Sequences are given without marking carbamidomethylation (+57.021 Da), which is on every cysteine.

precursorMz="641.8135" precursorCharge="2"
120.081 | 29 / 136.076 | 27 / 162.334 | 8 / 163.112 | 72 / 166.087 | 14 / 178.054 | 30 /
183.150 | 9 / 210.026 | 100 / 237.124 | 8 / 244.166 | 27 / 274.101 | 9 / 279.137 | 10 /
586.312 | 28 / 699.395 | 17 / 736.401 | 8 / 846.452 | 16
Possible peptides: {"SDAYFLPWQR": "90%"}
Modified residues: none; Elemental formula: C61H83N15O16; Calculated mass: 1281.6142 Da; Precursor mass error: -1.4 ppm; Explained intensity: 31%; Bond coverage: 4 of 9; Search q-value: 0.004; Measured neutral mass: 1281.612 Da; Order not fixed by the main ion series: S1-A3, P7-R10
Peak identities: 120.08: imm(F); 586.31: y4; 136.08: imm(Y); 699.40: y5; 846.45: y6; 274.10: b3

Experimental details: The proteins underwent trypsin digestion. These are HCD spectra acquired on Q Exactive.